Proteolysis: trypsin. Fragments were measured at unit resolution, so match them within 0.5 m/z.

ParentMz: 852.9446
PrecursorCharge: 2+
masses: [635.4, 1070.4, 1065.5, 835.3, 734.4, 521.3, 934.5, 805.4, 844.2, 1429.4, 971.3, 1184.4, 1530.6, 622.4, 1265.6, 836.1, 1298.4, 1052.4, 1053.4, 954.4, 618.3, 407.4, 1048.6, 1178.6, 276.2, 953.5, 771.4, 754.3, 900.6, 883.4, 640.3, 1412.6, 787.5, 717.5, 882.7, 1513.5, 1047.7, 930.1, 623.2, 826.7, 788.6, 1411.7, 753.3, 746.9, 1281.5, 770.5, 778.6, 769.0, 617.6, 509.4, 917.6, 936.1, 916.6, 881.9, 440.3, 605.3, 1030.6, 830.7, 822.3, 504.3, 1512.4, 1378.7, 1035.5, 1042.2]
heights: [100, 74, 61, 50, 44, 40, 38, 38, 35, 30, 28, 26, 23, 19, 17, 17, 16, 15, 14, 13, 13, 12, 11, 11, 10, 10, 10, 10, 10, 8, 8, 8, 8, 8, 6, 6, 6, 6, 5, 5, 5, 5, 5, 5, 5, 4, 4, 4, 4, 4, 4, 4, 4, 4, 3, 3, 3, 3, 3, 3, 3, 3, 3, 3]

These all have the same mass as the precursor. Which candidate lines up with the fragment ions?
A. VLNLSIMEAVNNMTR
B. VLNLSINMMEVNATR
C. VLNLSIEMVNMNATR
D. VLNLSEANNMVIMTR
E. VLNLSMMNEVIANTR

Candidate A, VLNLSIMEAVNNMTR.

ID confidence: 99%
Labelled peaks: 635.4 is y_5 | 1070.4 is b_10 | 1065.5 is y_9 | 734.4 is y_6 | 521.3 is y_4 | 934.5 is y_8 | 805.4 is y_7 | 844.2 is p-H2O++ | 1429.4 is b_13 | 971.3 is b_9 | 1530.6 is b_14 | 622.4 is b_6-H2O | 1265.6 is y_11 | 1298.4 is b_12 | 1052.4 is b_10-H2O | 954.4 is b_9-NH3 | 618.3 is y_5-NH3 | 407.4 is y_3 | 1178.6 is y_10 | 276.2 is y_2 | 953.5 is b_9-H2O | 771.4 is b_7 | 754.3 is b_7-NH3 | 900.6 is b_8 | 883.4 is b_8-NH3 | 640.3 is b_6 | 1412.6 is b_13-NH3 | 787.5 is y_7-H2O | 788.6 is y_7-H2O M+1 | 1411.7 is b_13-H2O | 753.3 is b_7-H2O | 746.9 is y_13++ | 509.4 is b_5-H2O | 917.6 is y_8-NH3 | 440.3 is b_4 | 504.3 is y_4-NH3 | 1378.7 is y_12